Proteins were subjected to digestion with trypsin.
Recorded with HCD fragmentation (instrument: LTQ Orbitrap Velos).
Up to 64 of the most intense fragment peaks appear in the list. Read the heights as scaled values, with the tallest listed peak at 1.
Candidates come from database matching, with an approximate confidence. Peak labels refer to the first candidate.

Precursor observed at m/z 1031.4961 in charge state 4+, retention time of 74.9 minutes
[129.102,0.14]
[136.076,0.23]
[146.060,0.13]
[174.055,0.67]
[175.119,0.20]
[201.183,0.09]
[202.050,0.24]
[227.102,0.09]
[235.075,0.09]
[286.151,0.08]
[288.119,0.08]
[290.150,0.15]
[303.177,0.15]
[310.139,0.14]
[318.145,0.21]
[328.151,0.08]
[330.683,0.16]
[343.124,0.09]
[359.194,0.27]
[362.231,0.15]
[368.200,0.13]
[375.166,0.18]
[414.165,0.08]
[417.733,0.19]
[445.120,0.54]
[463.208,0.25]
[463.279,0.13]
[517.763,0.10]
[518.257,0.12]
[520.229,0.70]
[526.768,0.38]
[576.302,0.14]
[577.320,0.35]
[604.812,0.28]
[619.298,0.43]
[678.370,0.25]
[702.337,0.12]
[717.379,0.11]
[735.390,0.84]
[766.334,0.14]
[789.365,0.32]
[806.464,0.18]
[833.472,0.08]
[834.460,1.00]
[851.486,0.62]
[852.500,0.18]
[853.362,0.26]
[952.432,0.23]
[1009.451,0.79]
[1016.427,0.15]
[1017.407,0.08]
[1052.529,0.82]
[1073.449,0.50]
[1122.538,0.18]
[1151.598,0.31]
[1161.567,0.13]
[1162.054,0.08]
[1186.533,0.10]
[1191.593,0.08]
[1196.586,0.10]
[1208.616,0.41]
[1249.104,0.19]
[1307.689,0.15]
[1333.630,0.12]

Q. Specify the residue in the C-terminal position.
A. The residue is arginine (R).

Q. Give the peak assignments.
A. 175.12 -> y1 +R, 303.18 -> y2 +Q, 463.21 -> y3 +C[+57.0215], 520.23 -> y4 +G, 619.30 -> y5 +V, 766.33 -> y6 +M[+15.9949], 853.36 -> y7 +S, 1016.43 -> y8 +Y, 1073.45 -> y9 +G, 1186.53 -> y10 +L, 362.23 -> b1 +[+304.2054]-G, 463.28 -> b2 +T, 577.32 -> b3 +N, 678.37 -> b4 +T, 735.39 -> b5 +G, 834.46 -> b6 +V, 1052.53 -> b7 +W[+31.9898], 1151.60 -> b8 +V, 1208.62 -> b9 +G, 1307.69 -> b10 +V, 1191.59 -> b21(2+), 1249.10 -> b22(2+) +D, 286.15 -> y2-17, 702.34 -> y6-64, 789.37 -> y7-64, 952.43 -> y8-64, 1009.45 -> y9-64, 1122.54 -> y10-64, 717.38 -> b5-18, 806.46 -> a6, 227.10 -> int. PE, 235.08 -> int. SM[+15.9949], 288.12 -> int. SEA, 290.15 -> int. VW[+31.9898]-28, 310.14 -> int. PET-18, 318.15 -> int. VW[+31.9898], 328.15 -> int. PET, 375.17 -> int. GVW[+31.9898], 136.08 -> Y immonium

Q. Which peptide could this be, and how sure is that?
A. [+304.2054]-GTNTGVW[+31.9898]VGVSGSEASEALSRDPETLLGYSM[+15.9949]VGC[+57.0215]QR
Reliability: good, 90%

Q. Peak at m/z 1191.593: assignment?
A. The ion b21(2+) accounts for m/z 1191.593: the first 21 residues (GTNTGVWVGVSGSEASEALSR), charge 2+.